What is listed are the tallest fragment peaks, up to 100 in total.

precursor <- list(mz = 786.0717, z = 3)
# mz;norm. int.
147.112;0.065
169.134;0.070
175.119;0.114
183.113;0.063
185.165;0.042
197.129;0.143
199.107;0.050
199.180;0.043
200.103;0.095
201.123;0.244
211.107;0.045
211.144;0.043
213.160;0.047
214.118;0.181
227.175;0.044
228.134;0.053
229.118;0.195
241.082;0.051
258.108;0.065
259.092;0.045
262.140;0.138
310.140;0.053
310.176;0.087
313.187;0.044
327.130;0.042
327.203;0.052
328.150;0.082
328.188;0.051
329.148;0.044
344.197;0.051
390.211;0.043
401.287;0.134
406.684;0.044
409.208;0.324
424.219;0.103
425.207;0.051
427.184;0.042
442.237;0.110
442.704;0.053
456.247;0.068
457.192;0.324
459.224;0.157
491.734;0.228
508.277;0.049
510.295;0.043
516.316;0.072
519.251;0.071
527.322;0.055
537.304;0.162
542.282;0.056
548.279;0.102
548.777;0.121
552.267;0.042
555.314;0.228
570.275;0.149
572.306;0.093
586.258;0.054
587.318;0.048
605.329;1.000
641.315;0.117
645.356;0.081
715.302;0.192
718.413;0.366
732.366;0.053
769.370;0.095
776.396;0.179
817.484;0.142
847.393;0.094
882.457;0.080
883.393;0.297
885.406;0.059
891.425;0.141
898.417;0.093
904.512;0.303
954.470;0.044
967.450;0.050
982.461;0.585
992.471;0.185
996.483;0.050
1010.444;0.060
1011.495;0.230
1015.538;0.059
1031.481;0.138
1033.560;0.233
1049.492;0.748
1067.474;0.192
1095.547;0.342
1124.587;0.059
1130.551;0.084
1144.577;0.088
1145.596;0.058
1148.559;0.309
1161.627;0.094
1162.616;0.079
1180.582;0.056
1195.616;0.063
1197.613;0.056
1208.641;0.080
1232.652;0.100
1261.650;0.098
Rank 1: IGHYDEPAVLLVGTDMEDLLR (0.90)
Calculated mass: 2355.1780 Da
Precursor error: +6.5 ppm
Matched intensity: 34%
Taxon: Bdellovibrio bacteriovorus
Measured neutral mass: 2355.193 Da
Residues whose order the peaks leave open: I1-D5
Peak labels:
mz,ion
175.119,y1
401.287,y3
516.316,y4
645.356,y5
776.396,y6
891.425,y7
992.471,y8
1049.492,y9
1148.559,y10
1261.650,y11
586.258,b5
715.302,b6
406.684,b7++
883.393,b8
982.461,b9
491.734,b9++
1095.547,b10
548.279,b10++
1031.481,y9-H2O
1130.551,y10-H2O
954.470,a9
548.777,b10++ isotope
Probably co-isolated: WTPIMSTVMEIGYDNVESQR [z=3] - y3 390.211, y4 519.251, y6 732.366, y7 847.393, y9 1067.474

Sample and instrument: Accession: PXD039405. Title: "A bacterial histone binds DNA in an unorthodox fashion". Sample details: organism: Bdellovibrio bacteriovorus; material: cells; extract: whole cell extract; method: Q Exactive, HCD, 120 min gradient. The protein sample was treated with trypsin for digestion. Spectra were acquired by HCD fragmentation.